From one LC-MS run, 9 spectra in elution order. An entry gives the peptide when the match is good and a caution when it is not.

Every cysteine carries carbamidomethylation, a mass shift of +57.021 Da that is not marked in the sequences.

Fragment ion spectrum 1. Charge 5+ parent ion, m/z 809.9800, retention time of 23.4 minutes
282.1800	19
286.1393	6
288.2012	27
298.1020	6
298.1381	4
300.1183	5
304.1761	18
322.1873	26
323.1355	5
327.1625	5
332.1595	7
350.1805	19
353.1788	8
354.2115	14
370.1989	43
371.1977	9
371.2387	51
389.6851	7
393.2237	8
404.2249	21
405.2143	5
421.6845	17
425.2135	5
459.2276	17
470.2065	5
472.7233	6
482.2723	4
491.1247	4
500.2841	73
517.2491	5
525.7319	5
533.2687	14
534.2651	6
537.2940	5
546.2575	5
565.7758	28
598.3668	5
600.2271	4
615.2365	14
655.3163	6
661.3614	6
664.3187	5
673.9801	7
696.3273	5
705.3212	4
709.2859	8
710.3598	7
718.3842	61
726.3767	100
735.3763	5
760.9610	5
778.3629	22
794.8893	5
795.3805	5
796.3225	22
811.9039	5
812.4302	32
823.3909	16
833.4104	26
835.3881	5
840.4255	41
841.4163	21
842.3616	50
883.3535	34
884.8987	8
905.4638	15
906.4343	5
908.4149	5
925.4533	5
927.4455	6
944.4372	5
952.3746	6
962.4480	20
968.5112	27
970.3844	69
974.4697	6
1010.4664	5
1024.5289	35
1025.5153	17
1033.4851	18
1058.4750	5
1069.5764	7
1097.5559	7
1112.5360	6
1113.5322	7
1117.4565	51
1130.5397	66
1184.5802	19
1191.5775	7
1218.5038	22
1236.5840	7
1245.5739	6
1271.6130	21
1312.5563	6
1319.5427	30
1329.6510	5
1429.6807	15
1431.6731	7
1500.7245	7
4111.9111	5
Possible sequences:
  HLHALAFDSRPSHEM[+15.9949]TDGLVEGEAGTSSEKNPEEPVR: 90%
Formula: C170H265N51O62S | Calculated monoisotopic mass: 4044.8872 Da | Cleavages seen: 14 of 36 | Protein match: Solute carrier family 12 member 3 (SLC12A3, P55017) | Order not fixed by the main ion series: H1-A6, F7-D8, S9-H13, E14-V20, E21-E23, G25-T26, P32-E33, P35-R37
Peak annotations: y3 +PVR 371.2387, y4 +E 500.2841, y6 +PE 726.3767, y7 +N 840.4255, y8 +K 968.5112, y9 +E 1097.5559, y10 +S 1184.5802, y11 +S 1271.6130, y13 +GT 1429.6807, y14 +A 1500.7245, y17^2 +EGE 908.4149, b6^2 322.1873, b8 +FD 905.4638, b13^2 735.3763, b27^2 1431.6731, y3-17 354.2115, y4-18 482.2723, y7-17 823.3909, y16-17^2 835.3881, b3-18 370.1989, b9-18 974.4697, int. DGL 286.1393, int. HALA 393.2237

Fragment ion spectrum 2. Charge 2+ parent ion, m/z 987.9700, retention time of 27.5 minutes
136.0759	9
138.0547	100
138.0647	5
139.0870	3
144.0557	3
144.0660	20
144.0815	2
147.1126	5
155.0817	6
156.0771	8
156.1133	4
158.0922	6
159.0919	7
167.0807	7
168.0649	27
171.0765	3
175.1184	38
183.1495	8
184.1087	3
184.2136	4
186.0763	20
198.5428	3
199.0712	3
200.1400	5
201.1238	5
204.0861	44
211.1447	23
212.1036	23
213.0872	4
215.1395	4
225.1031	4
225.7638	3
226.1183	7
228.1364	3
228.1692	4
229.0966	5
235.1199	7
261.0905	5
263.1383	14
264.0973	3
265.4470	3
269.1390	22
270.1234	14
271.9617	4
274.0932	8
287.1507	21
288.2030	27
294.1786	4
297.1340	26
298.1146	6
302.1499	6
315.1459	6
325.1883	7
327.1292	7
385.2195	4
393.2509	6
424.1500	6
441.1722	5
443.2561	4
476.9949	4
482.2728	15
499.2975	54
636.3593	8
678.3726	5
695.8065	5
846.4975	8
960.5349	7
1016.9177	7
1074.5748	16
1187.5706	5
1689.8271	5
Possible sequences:
  QWMENPNNNPIHPNLR as its M+1 isotope: 80%
  QWMENPN[+0.9840]NNPIHPNLR: 10%
  none of these: 10%
Protein match: Aminopeptidase N (ANPEP, P15144)
Peak annotations, taking the likeliest candidate: y1 +R 175.1184, y2 +L 288.2030, y4 +PN 499.2975, y5 +H 636.3593, y7 +PI 846.4975, y8 +N 960.5349, y9 +N 1074.5748, b2 +QW 315.1459, y1-17 158.0922, y3-17 385.2195, y4-17 482.2728, b2-18 297.1340, b2-17 298.1146, a2 287.1507, int. NPI 325.1883, W immonium 159.0919

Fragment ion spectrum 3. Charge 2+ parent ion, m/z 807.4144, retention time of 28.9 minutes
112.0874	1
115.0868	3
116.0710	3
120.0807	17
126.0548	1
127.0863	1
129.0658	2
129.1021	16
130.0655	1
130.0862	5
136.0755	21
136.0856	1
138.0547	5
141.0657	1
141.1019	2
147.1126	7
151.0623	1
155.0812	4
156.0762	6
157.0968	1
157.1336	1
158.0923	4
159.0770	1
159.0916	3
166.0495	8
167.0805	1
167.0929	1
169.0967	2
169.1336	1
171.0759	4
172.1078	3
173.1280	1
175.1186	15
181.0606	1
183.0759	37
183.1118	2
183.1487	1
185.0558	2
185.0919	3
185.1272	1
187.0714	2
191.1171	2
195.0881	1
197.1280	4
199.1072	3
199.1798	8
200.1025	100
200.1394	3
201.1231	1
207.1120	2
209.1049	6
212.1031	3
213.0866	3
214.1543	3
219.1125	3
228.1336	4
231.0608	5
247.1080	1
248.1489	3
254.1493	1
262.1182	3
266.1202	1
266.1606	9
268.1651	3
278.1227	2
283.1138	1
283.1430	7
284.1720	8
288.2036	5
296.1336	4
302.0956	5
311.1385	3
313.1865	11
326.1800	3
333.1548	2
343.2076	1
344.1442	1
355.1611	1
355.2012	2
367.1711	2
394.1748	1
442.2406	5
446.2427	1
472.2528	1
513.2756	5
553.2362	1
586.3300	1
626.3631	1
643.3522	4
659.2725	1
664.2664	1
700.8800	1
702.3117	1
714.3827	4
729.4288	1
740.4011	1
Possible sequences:
  AQIIN[+0.9840]DAFNLASAHK: 85%
  AQIINDAFN[+0.9840]LASAHK: 10%
Positional isomers that this scan does not fully resolve.
Formula: C71H112N20O23 | Calculated monoisotopic mass: 1612.8209 Da | Cleavages seen: 8 of 14 | Protein match: Aminopeptidase N (ANPEP, P15144) | Order not fixed by the main ion series: A1-Q2, I4-F8, S12-A13
Peak annotations, taking the likeliest candidate: y1 +K 147.1126, y2 +H 284.1720, y4 +SA 442.2406, y5 +A 513.2756, y6 +L 626.3631, y7 +N 740.4011, b2 +AQ 200.1025, b3 +I 313.1865, y1-18 129.1021, y1-17 130.0862, y2-18 266.1606, b2-17 183.0759, a2 172.1078, int. AS-18 141.0657, int. LA-28 157.1336, int. AS 159.0770, int. LA 185.1272, int. DA 187.0714, int. AF-28 191.1171, int. NL-28 200.1394, int. AH 209.1049, int. AF 219.1125, int. NL 228.1336, int. N[+0.9840]D 231.0608, int. FN 262.1182, int. SAH-18 278.1227, int. SAH 296.1336, int. N[+0.9840]DA 302.0956, int. AFN 333.1548, int. IN[+0.9840]D 344.1442, int. ASAH 367.1711, int. AFNL 446.2427, F immonium 120.0807

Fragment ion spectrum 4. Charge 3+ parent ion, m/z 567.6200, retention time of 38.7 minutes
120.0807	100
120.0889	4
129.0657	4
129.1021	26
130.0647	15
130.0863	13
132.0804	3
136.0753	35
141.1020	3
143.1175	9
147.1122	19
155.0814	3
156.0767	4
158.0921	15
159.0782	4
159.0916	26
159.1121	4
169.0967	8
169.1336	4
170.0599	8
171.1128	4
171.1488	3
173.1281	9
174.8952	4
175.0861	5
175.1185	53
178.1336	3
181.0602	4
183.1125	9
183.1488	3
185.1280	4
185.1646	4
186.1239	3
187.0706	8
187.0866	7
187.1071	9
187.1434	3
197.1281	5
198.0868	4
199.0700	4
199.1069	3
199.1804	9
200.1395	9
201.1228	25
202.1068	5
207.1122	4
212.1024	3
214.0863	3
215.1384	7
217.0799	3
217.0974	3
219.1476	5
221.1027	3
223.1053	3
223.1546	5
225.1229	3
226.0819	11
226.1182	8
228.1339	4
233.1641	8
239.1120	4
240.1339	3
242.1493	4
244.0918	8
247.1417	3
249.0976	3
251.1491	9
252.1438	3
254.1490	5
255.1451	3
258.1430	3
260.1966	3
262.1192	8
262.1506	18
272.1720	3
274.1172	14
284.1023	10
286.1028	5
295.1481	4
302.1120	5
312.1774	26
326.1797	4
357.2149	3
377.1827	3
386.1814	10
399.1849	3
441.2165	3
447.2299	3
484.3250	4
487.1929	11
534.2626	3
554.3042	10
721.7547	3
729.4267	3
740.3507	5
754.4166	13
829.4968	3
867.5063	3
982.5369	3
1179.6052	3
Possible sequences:
  QDFNITDISLLEHR: 90%
Formula: C74H117N21O25 | Calculated monoisotopic mass: 1699.8529 Da | Cleavages seen: 8 of 13 | Protein match: Uromodulin (UMOD, P07911) | Order not fixed by the main ion series: Q1-D2, F3-T6, S9-L10
Peak annotations: y1 +R 175.1185, y2 +H 312.1774, y3 +E 441.2165, y4 +L 554.3042, y6 +SL 754.4166, y7 +I 867.5063, y8 +D 982.5369, b2 +QD 244.0918, y1-17 158.0921, y2-17 295.1481, b2-18 226.0819, b4-18 487.1929, F immonium 120.0807

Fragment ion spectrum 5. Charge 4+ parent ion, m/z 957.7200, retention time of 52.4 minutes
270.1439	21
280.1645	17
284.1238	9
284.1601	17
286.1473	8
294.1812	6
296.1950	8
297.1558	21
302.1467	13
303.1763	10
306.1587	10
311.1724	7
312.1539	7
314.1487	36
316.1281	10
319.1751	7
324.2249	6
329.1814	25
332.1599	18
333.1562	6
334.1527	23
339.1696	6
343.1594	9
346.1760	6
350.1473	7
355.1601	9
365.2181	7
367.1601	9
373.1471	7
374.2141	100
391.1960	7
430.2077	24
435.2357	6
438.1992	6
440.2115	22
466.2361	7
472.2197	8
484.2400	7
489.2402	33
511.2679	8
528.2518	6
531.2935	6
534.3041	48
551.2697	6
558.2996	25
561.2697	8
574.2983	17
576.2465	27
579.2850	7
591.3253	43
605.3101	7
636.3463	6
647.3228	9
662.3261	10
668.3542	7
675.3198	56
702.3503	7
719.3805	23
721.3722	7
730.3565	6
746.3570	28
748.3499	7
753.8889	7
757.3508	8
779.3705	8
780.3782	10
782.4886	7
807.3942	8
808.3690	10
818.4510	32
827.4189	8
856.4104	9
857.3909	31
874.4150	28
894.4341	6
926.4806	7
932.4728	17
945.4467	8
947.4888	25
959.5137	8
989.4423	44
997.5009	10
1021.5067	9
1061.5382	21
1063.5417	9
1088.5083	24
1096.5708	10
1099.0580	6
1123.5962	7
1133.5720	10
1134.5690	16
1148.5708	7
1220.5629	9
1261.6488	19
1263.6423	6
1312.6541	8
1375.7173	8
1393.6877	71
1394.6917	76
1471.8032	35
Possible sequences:
  FWTNLYSLTVPFGQKPNIDVTDAMVDQAWDAQR as its M+1 isotope: 85%
  none of these: 15%
Formula: C174H256N44O52S | Calculated monoisotopic mass: 3825.8461 Da | Cleavages seen: 11 of 32 | Protein match: Angiotensin-converting enzyme 2 (ACE2, Q9BYF1) | Order not fixed by the main ion series: F1-W2, T3-L5, Y6-N17, I18-M24, Q32-R33
Peak annotations: y2 +QR 303.1763, y3 +A 374.2141, y4 +D 489.2402, y5 +W 675.3198, y6 +A 746.3570, y7 +Q 874.4150, y8 +D 989.4423, y9 +V 1088.5083, b2 +FW 334.1527, b5 +TNL 662.3261, b17^2 997.5009, y2-17 286.1473, y7-18 856.4104, y7-17 857.3909, b6-17 808.3690, a2 306.1587, int. PFG 302.1467, int. TNL-18 311.1724, int. TNL 329.1814, int. FGQ 333.1562, int. NID 343.1594, int. AWD 373.1471, int. NLY 391.1960, int. PFGQ 430.2077, int. PNID 440.2115, int. PFGQK 558.2996

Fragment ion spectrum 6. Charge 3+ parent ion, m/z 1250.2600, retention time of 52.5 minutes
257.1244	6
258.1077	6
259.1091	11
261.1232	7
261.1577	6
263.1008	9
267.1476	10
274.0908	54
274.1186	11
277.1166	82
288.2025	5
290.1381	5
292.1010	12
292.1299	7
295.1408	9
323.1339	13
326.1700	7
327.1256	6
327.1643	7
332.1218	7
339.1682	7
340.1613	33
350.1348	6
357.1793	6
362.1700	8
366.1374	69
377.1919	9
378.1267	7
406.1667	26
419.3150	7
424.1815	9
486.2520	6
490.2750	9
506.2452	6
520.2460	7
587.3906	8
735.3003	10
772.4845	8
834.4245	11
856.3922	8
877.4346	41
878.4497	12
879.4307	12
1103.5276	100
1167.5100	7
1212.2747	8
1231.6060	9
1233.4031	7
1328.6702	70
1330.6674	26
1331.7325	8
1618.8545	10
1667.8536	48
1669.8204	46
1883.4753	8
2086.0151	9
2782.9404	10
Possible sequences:
  EFFVDDFEELLEVQQPDPNQPKPEGAQMLAMR as its M+1 isotope: 90%
Formula: C166H251N41O54S2 | Calculated monoisotopic mass: 3746.7596 Da | Cleavages seen: 9 of 31 | Protein match: Disco-interacting protein 2 homolog C (DIP2C, Q9Y2E4) | Order not fixed by the main ion series: E1-F2, V4-D17, P18-Q20, P23-E24, G25-M28, A30-R32
Peak annotations: y3 +AMR 377.1919, y4 +L 490.2750, y8 877.4346, y10 +PE 1103.5276, y11 +K 1231.6060, y12 +P 1328.6702, y15 +PNQ 1667.8536, y15^2 834.4245, b2 +EF 277.1166, b3 +F 424.1815, b2-18 259.1091, b3-18 406.1667, b6-18 735.3003, int. QQ 257.1244, int. EGA 258.1077, int. DF 263.1008, int. FF-28 267.1476, int. FF 295.1408, int. DPN 327.1256, int. PNQ 340.1613, int. FVD 362.1700, int. DDF 378.1267

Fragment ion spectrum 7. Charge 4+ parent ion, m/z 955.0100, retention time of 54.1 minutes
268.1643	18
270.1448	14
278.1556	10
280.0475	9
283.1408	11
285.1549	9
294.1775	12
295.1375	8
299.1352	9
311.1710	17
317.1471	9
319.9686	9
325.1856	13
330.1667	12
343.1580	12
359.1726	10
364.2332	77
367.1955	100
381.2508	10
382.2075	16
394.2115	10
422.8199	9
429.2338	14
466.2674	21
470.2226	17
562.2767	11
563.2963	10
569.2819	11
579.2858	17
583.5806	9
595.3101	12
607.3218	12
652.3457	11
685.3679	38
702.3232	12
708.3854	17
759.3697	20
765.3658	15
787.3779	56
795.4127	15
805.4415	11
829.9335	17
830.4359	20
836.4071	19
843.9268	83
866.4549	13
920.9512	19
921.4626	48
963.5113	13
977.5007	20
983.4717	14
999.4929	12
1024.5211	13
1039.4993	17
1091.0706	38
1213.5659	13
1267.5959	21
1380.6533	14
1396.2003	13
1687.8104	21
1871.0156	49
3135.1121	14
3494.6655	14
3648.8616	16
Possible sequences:
  LHIQDTCGINNLHGIPGIIGGIVGAVTAASASLEVYGK as its M+1 isotope: 90%
Formula: C168H275N47O52S | Calculated monoisotopic mass: 3815.0040 Da | Cleavages seen: 14 of 37 | Protein match: Ammonium transporter Rh type C (RHCG, Q9UBD6) | Order not fixed by the main ion series: L1-I3, Q4-D5, T6-G14, P16-G17, I19-G21, I22-A28, A29-S30, Y36-K38
Peak annotations: y3 +YGK 367.1955, y4 +V 466.2674, y5 +E 595.3101, y6 +L 708.3854, y7 +S 795.4127, y8 +A 866.4549, y10 +AS 1024.5211, b3 +LHI 364.2332, b5 +QD 607.3218, b14^2 787.3779, b15^2 +I 843.9268, b17^2 +PG 920.9512, b18^2 +I 977.5007, b21^2 +IGG 1091.0706, int. GIP 268.1643, int. GIN 285.1549, int. ASAS 317.1471, int. GIPG 325.1856, int. SLE 330.1667, int. IPGI 381.2508, int. SLEV 429.2338

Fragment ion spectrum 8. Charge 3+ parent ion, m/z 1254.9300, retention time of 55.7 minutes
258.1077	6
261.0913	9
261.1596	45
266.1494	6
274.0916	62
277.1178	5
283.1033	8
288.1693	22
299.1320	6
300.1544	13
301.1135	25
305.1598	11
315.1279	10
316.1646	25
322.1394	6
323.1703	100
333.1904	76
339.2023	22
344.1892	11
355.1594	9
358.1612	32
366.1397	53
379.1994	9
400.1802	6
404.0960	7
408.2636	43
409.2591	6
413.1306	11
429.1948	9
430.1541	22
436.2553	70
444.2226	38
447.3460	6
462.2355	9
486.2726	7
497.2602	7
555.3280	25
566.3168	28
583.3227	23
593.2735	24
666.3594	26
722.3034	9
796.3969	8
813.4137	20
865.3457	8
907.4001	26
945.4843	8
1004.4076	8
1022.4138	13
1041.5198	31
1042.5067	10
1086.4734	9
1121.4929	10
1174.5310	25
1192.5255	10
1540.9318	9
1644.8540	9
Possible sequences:
  FILGEEDDSPAPPQLFTELDELLAVDGQEMEWK as its M+1 isotope: 90%
Formula: C169H253N37O58S | Calculated monoisotopic mass: 3760.7706 Da | Cleavages seen: 10 of 32 | Protein match: Electrogenic sodium bicarbonate cotransporter 1 (SLC4A4, Q9Y6R1) | Order not fixed by the main ion series: F1-I2, L3-A11, P12-L23, G27-Q28, W32-K33
Peak annotations: y2 +WK 333.1904, y3 +E 462.2355, y4 +M 593.2735, y5 +E 722.3034, y7 +GQ 907.4001, y8 +D 1022.4138, y9 +V 1121.4929, y10 +A 1192.5255, b2 +FI 261.1596, b11 1174.5310, y2-17 316.1646, y3-18 444.2226, y8-18 1004.4076, int. PAP 266.1494, int. LGE 300.1544, int. DGQ 301.1135, int. GQE 315.1279, int. PPQ 323.1703, int. PQL 339.2023, int. ELD 358.1612, int. VDGQ 400.1802, int. LGEE 429.1948, int. DGQE 430.1541, int. PPQL 436.2553, int. PQLF 486.2726, int. PPQLF 583.3227

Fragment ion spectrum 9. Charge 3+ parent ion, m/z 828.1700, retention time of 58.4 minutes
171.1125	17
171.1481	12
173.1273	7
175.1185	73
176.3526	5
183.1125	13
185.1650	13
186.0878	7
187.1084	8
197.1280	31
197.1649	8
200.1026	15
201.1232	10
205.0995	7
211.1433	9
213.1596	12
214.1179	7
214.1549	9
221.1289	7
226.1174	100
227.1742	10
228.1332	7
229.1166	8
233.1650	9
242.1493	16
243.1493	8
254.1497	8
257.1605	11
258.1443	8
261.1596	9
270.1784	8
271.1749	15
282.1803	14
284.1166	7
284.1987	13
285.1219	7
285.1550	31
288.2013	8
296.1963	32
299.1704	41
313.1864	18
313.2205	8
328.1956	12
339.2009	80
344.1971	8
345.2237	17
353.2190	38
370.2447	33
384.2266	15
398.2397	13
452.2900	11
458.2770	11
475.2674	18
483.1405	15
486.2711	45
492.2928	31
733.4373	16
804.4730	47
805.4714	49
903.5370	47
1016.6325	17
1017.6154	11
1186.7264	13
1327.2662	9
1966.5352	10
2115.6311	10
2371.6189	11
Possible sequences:
  GALGVVPQLFITVGILVAQIFGLR as its M+1 isotope: 90%
Formula: C119H197N29O28 | Calculated monoisotopic mass: 2480.4883 Da | Cleavages seen: 12 of 23 | Protein match: Solute carrier family 2, facilitated glucose transporter member 5 (SLC2A5, P22732) | Order not fixed by the main ion series: G1-L3, V6-V13, G14-I15, Q19-I20
Peak annotations: y1 +R 175.1185, y2 +L 288.2013, y3 +G 345.2237, y4 +F 492.2928, y6 +QI 733.4373, y7 +A 804.4730, y8 +V 903.5370, y9 +L 1016.6325, y11 +GI 1186.7264, b3 +GAL 242.1493, b4 +G 299.1704, b5 +V 398.2397, y2-17 271.1749, y3-17 328.1956, y4-17 475.2674, a3 214.1549, a5 370.2447, int. TVG 258.1443, int. LGV 270.1784, int. GIL 284.1987, int. VVP 296.1963, int. AQI 313.1864, int. PQL 339.2009, int. GVVP 353.2190, int. PQLF 486.2711, y7+i 805.4714

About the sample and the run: organism=Homo sapiens. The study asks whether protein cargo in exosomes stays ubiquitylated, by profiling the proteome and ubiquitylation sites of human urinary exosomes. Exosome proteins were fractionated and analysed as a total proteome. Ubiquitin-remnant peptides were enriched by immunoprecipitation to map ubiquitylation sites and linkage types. Proteins were proteolysed with trypsin. Fragment ions were generated by HCD.